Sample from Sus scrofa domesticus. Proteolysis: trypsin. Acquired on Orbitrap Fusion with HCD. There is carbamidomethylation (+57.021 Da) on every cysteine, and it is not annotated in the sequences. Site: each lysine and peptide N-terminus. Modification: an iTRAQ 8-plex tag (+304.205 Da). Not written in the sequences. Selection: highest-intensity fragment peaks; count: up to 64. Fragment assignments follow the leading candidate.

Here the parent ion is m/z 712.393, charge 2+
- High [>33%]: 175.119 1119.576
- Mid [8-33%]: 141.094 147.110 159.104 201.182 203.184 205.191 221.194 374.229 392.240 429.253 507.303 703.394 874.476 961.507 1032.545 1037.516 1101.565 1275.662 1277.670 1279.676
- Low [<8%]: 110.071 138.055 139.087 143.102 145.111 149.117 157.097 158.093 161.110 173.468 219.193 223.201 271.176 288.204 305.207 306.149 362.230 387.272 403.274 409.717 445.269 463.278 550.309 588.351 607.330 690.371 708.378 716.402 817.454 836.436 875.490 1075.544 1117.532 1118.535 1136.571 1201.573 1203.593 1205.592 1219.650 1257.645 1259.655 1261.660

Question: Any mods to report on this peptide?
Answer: None to report.

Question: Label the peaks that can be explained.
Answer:
175.119,y(1)
288.204,y(2)
387.272,y(3)
588.351,y(5)
716.402,y(6)
817.454,y(7)
874.476,y(8)
961.507,y(9)
1032.545,y(10)
392.240,b(1)
463.278,b(2)
550.309,b(3)
607.330,b(4)
708.378,b(5)
836.436,b(6)
1037.516,b(8)
1136.571,b(9)
158.093,y(1)-17
271.176,y(2)-17
445.269,b(2)-18
690.371,b(5)-18
1119.576,b(9)-17
703.394,p-18^2+

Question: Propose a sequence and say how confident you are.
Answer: SASGTQSNVLR
Estimated probability: 99%

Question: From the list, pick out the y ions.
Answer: y1, y2, y3, y5, y6, y7, y8, y9 and y10.

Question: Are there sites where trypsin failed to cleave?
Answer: No missed sites.

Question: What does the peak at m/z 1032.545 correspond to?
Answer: m/z 1032.545 represents y(10), namely the last 10 residues (ASGTQSNVLR), charge 1+.